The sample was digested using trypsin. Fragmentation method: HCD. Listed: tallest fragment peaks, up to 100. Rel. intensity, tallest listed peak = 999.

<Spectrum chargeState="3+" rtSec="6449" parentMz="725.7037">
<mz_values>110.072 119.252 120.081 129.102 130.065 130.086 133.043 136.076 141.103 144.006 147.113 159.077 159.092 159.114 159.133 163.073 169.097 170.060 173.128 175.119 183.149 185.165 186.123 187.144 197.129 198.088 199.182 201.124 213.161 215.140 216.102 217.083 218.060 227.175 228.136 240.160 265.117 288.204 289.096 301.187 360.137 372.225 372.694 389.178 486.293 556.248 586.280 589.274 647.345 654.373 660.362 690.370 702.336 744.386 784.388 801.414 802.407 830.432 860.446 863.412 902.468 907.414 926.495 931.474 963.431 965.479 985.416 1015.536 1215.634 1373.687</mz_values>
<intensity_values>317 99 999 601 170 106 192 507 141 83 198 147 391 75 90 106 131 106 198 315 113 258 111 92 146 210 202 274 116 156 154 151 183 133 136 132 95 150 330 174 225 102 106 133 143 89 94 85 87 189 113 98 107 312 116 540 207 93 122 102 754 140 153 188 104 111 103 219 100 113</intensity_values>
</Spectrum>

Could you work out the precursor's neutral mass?
In daltons, 2174.089, from (m/z − 1.00728) × 3.

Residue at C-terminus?
Arginine, symbol R.

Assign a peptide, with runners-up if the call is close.
GC[Carbamidomethyl]AAILDTGTSLITGPTEEIR
Probability correct: 0.99

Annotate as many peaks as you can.
m/z 133.043: immonium C(cam)
m/z 175.119: y1
m/z 218.060: b2
m/z 288.204: y2
m/z 289.096: b3
m/z 360.137: b4
m/z 372.694: y6²⁺
m/z 647.345: y5
m/z 744.386: y6
m/z 784.388: y7-NH3
m/z 801.414: y7
m/z 902.468: y8
m/z 1015.536: y9
m/z 1215.634: y11

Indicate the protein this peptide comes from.
Napsin-A (NAPSA, O96009), residues 277 to 297.

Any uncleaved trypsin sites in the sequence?
Missed cleavages: none.

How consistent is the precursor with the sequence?
From the calculated m/z, 725.7036, an error of +0.2 ppm follows.

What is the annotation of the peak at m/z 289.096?
That peak, m/z 289.096, is b3: the first 3 residues (GCA), charge 1+.